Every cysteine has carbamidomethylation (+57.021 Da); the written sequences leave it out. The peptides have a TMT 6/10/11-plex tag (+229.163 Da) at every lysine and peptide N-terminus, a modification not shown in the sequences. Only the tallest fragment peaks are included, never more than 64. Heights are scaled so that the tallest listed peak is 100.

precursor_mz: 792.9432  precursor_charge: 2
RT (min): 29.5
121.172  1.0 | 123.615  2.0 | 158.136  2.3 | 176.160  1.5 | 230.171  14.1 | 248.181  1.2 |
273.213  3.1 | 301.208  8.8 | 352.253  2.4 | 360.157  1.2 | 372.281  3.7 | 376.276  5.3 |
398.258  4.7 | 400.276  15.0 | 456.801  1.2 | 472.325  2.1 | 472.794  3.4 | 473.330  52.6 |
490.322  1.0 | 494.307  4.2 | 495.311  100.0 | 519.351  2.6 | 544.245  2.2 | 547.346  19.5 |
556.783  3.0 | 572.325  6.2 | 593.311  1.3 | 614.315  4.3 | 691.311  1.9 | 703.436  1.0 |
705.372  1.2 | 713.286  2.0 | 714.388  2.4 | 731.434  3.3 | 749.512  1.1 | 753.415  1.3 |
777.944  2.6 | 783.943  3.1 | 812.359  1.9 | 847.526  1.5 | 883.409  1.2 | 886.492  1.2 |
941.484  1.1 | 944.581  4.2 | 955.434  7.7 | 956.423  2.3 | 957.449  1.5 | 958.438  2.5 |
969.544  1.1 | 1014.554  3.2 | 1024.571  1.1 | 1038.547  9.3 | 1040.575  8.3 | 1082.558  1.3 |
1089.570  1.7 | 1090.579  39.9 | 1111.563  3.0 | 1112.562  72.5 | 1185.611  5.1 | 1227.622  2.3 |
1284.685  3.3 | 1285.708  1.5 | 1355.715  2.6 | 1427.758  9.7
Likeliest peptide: AVFPSPFDPK with a sodium ion in place of a proton (+21.982 Da); the site is not settled
Certainty: 90%
Precursor neutral mass: 1583.872 Da
Annotation: 230.171 [whole tag]; 273.213 [a1]; 301.208 [b1]; 372.281 [a2]; 376.276 [y1]; 400.276 [b2]; 473.330 [y2]; 519.351 [a3]; 547.346 [b3]; 593.311 [y8^2]; 703.436 [a5]; 731.434 [b5]; 783.943 [precursor-H2O^2]; 941.484 [y6]; 1038.547 [y7]; 1112.562 [b8]; 1185.611 [y8]; 1284.685 [y9]

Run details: The sample originates from Chlamydomonas reinhardtii. Experimental condition: material: extracellular vesicles from culture medium. The protease used was trypsin. Spectra were recorded on Orbitrap Fusion using HCD fragmentation.